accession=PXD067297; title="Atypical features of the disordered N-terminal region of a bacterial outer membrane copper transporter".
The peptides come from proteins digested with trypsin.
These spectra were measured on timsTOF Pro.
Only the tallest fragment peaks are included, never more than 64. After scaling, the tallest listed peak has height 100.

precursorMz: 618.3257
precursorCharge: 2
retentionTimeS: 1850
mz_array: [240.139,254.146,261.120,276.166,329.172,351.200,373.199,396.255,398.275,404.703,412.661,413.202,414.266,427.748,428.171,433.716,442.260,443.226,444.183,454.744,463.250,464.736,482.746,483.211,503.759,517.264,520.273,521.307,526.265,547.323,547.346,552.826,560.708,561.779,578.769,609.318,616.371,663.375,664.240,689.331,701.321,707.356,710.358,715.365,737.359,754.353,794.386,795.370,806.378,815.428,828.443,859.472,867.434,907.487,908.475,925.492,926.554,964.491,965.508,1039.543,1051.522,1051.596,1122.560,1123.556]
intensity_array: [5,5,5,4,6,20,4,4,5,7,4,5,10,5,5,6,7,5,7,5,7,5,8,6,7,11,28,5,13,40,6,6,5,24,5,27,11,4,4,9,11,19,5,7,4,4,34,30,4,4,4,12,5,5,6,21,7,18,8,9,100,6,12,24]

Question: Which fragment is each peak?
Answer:
- y3 +GFK, 351.200
- y5 +PV, 547.323
- y6 +C[Carbamidomethyl], 707.356
- y7 +S, 794.386
- y8 +L, 907.487
- y9 +G, 964.491
- y9(2+), 482.746
- y10 +S, 1051.522
- y10(2+), 526.265
- y11 +A, 1122.560
- y11(2+), 561.779
- b5, 442.260
- b7 +SC[Carbamidomethyl], 689.331
- y10-H2O(2+), 517.264
- b3-H2O, 254.146
- b9-H2O, 867.434
- prec-H2O(2+), 609.318

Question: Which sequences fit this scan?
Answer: {"LASGLSC[Carbamidomethyl]PVGFK": 0.99}

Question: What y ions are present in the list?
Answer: y3, y5, y6, y7, y8, y9, y10 and y11.

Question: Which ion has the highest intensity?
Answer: What appears at m/z 1051.522 is y10, namely the last 10 residues (SGLSCPVGFK), charge 1+.

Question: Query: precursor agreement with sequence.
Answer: The theoretical value, m/z 618.3263, yields a relative error of -0.9 ppm.

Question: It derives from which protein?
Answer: Phospho-2-dehydro-3-deoxyheptonate aldolase (CCNA_01463, A0A0H3C6M7), residues 186 to 197.